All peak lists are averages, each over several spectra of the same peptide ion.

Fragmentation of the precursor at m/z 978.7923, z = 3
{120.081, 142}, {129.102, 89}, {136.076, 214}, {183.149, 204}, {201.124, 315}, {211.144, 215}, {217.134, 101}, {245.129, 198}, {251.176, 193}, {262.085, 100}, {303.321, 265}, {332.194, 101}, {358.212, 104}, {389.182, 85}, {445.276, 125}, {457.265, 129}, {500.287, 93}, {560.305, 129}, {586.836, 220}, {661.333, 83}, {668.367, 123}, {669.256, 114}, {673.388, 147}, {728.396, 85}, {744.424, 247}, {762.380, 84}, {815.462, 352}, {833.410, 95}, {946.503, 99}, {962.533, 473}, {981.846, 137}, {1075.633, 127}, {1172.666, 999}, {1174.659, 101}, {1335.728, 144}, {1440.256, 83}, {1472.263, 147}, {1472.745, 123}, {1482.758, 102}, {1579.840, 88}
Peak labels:
1172.67 y11+
962.53 y9+
815.46 y8+
201.12 y2-NH3+
744.42 y7+
586.84 y11++
211.14 internal PL
136.08 immonium Y
183.15 internal PL-CO
245.13 internal PF
673.39 y6+
1335.73 y12+
120.08 immonium F
560.31 y5+
445.28 y4+
668.37 y12++
669.26 b12-H2O++
358.21 internal PLF
332.19 y3+
217.13 internal PF-CO
262.09 b2+
500.29 internal PLFAA
129.10 y1-H2O+
1579.84 y14+
Putative peptide: M(ox)NNAFM(ox)MHASTSPFYPLFAALDINAK
Match confidence: tentative
Lower-ranked matches: M(ox)NNAFMM(ox)HASTSPFYPLFAALDINAK, tentative; MNNAFM(ox)M(ox)HASTSPFYPLFAALDINAK, speculative
Same sequence; the site is what is uncertain.

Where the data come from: Sample origin: Escherichia coli. Fragment ions were generated by HCD.